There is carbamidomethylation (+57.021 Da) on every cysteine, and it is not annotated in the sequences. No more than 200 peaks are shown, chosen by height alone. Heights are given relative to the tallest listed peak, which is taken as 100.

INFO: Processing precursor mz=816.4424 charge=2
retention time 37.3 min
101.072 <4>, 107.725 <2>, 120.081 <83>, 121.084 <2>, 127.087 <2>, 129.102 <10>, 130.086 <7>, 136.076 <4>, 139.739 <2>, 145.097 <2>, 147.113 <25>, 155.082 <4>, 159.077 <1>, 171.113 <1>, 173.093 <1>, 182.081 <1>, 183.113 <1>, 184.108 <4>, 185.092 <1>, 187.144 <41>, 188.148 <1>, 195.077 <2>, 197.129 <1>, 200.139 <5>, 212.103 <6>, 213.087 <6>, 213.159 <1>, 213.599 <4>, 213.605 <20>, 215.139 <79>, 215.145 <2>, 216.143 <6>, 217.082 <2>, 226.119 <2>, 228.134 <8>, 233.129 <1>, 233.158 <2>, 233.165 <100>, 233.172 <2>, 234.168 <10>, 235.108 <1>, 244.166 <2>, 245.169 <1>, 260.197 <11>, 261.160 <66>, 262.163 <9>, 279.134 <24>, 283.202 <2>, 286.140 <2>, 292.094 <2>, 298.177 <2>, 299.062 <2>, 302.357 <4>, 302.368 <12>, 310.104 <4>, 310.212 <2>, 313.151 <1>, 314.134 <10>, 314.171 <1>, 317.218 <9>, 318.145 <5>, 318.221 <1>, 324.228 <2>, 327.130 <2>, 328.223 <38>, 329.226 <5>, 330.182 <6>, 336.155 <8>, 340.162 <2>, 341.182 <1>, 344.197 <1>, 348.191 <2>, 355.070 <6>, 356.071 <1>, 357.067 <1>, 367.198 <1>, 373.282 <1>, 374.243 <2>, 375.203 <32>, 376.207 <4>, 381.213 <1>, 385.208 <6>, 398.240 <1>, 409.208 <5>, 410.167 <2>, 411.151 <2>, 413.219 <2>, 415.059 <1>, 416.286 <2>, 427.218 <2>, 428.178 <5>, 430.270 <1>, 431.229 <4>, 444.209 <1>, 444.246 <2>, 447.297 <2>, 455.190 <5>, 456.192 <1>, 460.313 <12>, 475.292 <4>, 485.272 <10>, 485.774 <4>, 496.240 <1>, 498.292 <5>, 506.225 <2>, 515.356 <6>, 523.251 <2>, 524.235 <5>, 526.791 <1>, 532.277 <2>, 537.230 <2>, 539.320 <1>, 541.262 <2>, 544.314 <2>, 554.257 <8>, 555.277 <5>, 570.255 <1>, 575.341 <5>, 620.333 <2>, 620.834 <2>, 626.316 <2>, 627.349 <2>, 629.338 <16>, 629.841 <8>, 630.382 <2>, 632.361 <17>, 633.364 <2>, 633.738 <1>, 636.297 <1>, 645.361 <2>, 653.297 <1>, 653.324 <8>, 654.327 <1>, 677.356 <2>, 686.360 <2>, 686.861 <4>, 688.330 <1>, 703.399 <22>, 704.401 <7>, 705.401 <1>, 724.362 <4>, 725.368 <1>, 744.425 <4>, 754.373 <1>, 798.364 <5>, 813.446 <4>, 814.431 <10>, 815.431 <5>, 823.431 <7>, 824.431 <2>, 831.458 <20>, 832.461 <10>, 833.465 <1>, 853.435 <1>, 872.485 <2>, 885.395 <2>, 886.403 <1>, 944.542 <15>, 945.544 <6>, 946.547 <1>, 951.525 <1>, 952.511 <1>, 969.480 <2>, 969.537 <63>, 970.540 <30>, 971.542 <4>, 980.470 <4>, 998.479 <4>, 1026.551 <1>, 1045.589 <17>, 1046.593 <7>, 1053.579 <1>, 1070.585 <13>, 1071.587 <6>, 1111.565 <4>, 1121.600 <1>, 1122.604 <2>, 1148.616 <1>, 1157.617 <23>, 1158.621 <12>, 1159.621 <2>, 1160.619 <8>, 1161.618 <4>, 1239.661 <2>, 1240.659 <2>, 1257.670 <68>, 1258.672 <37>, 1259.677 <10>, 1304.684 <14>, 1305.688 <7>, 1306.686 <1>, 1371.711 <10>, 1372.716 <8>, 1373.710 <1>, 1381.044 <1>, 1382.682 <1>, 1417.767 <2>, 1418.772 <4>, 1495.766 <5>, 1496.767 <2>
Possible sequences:
#1 FLNPDTLQAGDSIIK, 0.90
Mods: none
Formula: C73H118N18O24
Backbone bonds with an ion: 13 of 14
From protein: Mercuric reductase (JBJ86_03060, A0AAN5T0P2)
Location: 359-373
Measured neutral mass: 1630.870 Da
Order not fixed by the main ion series: F1-L2
Ion assignments: 147.11 [y1], 260.20 [y2], 373.28 [y3], 460.31 [y4], 575.34 [y5], 632.36 [y6], 703.40 [y7], 831.46 [y8], 944.54 [y9], 1045.59 [y10], 1160.62 [y11], 1257.67 [y12], 629.34 [y12²⁺], 1371.71 [y13], 686.36 [y13²⁺], 261.16 [b2], 375.20 [b3], 688.33 [b6], 129.10 [y1-H2O], 130.09 [y1-NH3], 813.45 [y8-H2O], 814.43 [y8-NH3], 1239.66 [y12-H2O], 620.33 [y12-H2O²⁺], 677.36 [y13-H2O²⁺], 570.26 [b5-NH3], 233.17 [a2], 184.11 [internal NP-CO], 185.09 [internal PD-CO], 200.14 [internal LN-CO], 212.10 [internal NP], 213.09 [internal PD], 217.08 [internal DT], 228.13 [internal LN], 314.13 [internal PDT], 327.13 [internal NPD], 427.22 [internal PDTL], 428.18 [internal NPDT], 555.28 [internal PDTLQ], 626.32 [internal PDTLQA], 101.07 [imm(Q)], 120.08 [imm(F)], 121.08 [imm(F) M+1], 234.17 [a2 M+1], 262.16 [b2 M+1], 376.21 [b3 M+1], 620.83 [y12-H2O²⁺ M+1], 629.84 [y12²⁺ M+1], 633.36 [y6 M+1], 704.40 [y7 M+1], 705.40 [y7 M+2], 815.43 [y8-NH3 M+1], 832.46 [y8 M+1], 833.47 [y8 M+2], 945.54 [y9 M+1], 946.55 [y9 M+2], 1046.59 [y10 M+1], 1161.62 [y11 M+1], 1240.66 [y12-H2O M+1], 1258.67 [y12 M+1], 1259.68 [y12 M+2], 1372.72 [y13 M+1], 1373.71 [y13 M+2]
Likely interfering peptide: TLLFSTPQNDVVAVK (2+), giving 215.14 [b2], 317.22 [y3], 328.22 [b3], 416.29 [y4], 475.29 [b4], 515.36 [y5], 630.38 [y6], 744.43 [y7], 872.49 [y8], 969.54 [y9], 1070.59 [y10], 1157.62 [y11], 1304.68 [y12], 1417.77 [y13]

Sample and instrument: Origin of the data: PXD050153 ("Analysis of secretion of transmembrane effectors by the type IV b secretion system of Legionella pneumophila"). Sample species: Legionella pneumophila. Proteins were digested with trypsin. Instrument: Q Exactive, HCD.